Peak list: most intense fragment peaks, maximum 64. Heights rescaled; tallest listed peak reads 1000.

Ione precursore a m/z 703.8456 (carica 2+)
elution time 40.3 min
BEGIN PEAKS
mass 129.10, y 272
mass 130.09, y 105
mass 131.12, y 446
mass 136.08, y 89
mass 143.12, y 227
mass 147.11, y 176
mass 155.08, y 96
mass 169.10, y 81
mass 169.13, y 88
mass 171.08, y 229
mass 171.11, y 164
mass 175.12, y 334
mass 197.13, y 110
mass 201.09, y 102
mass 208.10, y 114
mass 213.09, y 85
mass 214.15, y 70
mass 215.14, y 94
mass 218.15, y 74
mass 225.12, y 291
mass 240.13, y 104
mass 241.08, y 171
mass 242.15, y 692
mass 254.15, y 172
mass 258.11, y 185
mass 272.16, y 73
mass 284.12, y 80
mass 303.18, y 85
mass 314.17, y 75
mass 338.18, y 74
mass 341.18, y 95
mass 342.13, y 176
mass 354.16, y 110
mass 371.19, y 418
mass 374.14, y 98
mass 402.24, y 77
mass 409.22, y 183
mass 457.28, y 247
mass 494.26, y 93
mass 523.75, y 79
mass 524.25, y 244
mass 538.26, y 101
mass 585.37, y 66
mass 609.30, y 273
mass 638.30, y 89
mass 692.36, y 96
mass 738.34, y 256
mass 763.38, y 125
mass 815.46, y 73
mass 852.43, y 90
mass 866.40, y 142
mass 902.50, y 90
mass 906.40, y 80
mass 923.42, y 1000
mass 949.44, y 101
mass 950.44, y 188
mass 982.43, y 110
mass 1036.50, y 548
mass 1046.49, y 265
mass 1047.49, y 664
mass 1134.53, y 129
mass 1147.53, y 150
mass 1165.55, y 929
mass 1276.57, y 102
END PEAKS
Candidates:
1. LQELGQEAEAYR [high, 99%]
PTMs: none; Molecular formula: C60H95N17O22; Matched intensity: 53%; Backbone bonds with an ion: 10 of 11; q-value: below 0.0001; Precursor neutral mass: 1405.677 Da; Stretches of unproven order: L1-Q2
Assigned peaks: y8 (923.42); y10 (1165.55); b2 (242.15); y9 (1036.50); b3 (371.19); y1 (175.12); b2-NH3 (225.12); y5 (609.30); y6 (738.34); int(LG-CO) (143.12); int(QE) (258.11); y3 (409.22); int(LG) (171.11); y10-H2O (1147.53); y7 (866.40); b3-NH3 (354.16); y11-NH3 (1276.57); int(EA) (201.09); y4 (538.26); imm Y (136.08); y11-H2O++ (638.30); y8-NH3 (906.40); y2 (338.18); a2 (214.15)

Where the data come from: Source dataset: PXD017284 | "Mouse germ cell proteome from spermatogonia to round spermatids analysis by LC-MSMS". Species sampled: Mus musculus. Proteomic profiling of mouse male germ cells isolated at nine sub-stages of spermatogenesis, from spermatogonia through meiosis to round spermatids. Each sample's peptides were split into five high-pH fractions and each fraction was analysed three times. Experimental condition: material: male germ cells; time: round spermatids; fraction: fraction 1. Digestion was done with trypsin. Fragmentation: HCD; instrument: Q Exactive HF.